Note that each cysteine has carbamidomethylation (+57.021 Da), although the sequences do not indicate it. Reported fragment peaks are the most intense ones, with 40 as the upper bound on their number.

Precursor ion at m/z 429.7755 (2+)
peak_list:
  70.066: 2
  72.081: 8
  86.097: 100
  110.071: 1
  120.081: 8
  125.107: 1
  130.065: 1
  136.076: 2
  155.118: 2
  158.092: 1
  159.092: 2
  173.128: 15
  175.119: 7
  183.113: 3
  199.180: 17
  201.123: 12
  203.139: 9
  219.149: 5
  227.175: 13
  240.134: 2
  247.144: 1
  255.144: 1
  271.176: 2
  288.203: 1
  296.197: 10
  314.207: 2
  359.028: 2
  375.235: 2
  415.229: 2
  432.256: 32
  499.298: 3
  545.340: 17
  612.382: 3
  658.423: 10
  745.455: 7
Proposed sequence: LSLIGSIR, 99%
Modified residues: none | Calculated monoisotopic mass: 857.5335 Da | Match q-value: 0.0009 | Protein: Trifunctional enzyme subunit beta, mitochondrial (hadhb, A0A8C4DLP6) | Taxon: Dicentrarchus labrax | Order taken from the database: none
Labelled peaks: 86.10 -> L/I immonium | 158.09 -> y1-17 | 173.13 -> a2 | 175.12 -> y1 | 183.11 -> b2-18 | 199.18 -> internal-LI-28 | 201.12 -> b2 | 227.18 -> internal-LI | 271.18 -> y2-17 | 288.20 -> y2 | 296.20 -> b3-18 | 314.21 -> b3 | 375.24 -> y3 | 415.23 -> y4-17 | 432.26 -> y4 | 545.34 -> y5 | 658.42 -> y6 | 745.46 -> y7

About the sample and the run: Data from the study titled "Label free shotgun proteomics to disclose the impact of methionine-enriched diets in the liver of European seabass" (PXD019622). Taxonomy: Dicentrarchus labrax. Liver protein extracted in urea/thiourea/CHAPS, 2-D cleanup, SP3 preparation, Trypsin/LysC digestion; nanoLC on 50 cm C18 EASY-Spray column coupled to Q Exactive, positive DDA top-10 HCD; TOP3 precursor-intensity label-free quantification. Cleaved with trypsin. Instrument for these spectra: Q Exactive.